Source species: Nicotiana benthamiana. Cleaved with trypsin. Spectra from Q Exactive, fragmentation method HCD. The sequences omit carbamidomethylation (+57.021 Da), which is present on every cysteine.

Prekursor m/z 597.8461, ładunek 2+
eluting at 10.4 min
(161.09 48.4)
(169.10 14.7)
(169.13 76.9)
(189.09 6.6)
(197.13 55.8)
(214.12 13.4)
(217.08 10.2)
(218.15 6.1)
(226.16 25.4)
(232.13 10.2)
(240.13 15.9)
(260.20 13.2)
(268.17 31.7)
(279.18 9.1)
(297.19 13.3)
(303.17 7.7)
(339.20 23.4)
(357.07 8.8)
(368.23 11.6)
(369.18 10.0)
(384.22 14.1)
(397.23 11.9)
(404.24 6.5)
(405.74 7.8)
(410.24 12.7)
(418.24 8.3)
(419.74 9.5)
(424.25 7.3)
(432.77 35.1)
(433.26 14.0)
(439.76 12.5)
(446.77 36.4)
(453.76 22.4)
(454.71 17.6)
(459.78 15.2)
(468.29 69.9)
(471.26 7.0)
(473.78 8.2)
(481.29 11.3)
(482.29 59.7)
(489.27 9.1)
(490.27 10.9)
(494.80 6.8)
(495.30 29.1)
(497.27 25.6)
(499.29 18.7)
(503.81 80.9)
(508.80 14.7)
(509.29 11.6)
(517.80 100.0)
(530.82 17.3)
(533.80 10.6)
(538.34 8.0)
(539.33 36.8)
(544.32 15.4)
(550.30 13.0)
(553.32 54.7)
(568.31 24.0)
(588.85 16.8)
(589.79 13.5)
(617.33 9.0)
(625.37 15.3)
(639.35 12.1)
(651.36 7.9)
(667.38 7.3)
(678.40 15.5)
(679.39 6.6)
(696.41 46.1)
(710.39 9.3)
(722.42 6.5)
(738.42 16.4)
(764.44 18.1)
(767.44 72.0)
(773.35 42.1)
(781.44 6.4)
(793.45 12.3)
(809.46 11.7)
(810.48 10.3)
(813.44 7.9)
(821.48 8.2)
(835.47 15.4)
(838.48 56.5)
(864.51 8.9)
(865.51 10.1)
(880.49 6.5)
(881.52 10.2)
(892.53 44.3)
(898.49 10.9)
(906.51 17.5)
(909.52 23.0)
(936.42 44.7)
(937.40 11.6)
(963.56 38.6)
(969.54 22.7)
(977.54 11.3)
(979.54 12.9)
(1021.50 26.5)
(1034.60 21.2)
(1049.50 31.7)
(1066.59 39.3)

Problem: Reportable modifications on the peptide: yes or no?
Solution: No, none to report.

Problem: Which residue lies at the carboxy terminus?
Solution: The residue is alanine (A).

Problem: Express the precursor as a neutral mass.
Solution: By the relation M = (m/z − 1.00728) × 2, M is 1193.678 Da.

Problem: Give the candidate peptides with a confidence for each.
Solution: KPAVEKAPAAAAA
Conf.: 99%

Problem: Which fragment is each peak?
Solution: 161.09 = y2; 214.12 = y3-H2O; 226.16 = b2; 232.13 = y3; 240.13 = APA internal; 268.17 = PAV internal; 279.18 = b3-H2O; 297.19 = b3; 303.17 = y4; 368.23 = KAPA internal; 446.77 = b9(2+); 471.26 = y6; 473.78 = b10-NH3(2+); 482.29 = b10(2+); 508.80 = b11-H2O(2+); 509.29 = b11-NH3(2+); 517.80 = b11(2+); 533.80 = y12(2+); 544.32 = b12-H2O(2+); 553.32 = b12(2+); 588.85 = precursor-H2O(2+); 821.48 = b8; 880.49 = y10-H2O; 892.53 = b9; 898.49 = y10; 963.56 = b10; 969.54 = y11; 1034.60 = b11; 1066.59 = y12

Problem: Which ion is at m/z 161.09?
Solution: The annotation at m/z 161.09 is y2, which stands for the last 2 residues (AA), charge 1+.

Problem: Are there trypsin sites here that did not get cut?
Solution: The number of missed sites is 1: after K6.